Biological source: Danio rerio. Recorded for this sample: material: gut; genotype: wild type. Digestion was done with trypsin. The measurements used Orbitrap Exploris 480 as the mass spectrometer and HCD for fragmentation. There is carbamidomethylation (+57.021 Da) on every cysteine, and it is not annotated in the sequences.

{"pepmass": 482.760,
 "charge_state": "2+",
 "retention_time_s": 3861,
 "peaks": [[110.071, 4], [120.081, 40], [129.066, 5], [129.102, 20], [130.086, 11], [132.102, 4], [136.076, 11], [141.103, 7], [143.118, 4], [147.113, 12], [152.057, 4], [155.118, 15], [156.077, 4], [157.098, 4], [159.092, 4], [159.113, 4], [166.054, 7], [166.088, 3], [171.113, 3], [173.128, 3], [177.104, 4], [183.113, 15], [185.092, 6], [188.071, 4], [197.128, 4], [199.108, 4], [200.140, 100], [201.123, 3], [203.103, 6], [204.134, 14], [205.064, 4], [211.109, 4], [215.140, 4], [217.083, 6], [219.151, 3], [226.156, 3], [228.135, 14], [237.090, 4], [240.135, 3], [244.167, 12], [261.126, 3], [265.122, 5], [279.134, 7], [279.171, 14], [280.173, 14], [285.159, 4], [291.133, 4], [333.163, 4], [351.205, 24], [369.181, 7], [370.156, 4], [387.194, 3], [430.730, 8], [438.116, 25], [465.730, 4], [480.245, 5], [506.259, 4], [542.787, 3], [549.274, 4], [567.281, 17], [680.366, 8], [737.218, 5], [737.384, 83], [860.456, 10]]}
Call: NIGLSEFGK
Probability correct: 0.99
Theoretical neutral mass: 963.5025 Da; Explained intensity: 60%; Protein match: Dipeptidase (dpep1, F1QFU9); Location: 192-200; Order taken from the database: N1-I2
Interpreted peaks: imm(F) (120.081), y1-H2O (129.102), y1-NH3 (130.086), int(IG-CO) (143.118), y1 (147.113), int(IG) (171.113), int(LS-CO) (173.128), int(LS-H2O) (183.113), a2 (200.140), int(LS) (201.123), y2 (204.134), b2-NH3 (211.109), int(SE) (217.083), b2 (228.135), b3 (285.159), y3 (351.205), y4 (480.245), y5-H2O (549.274), y5 (567.281), y6 (680.366), y7 (737.384)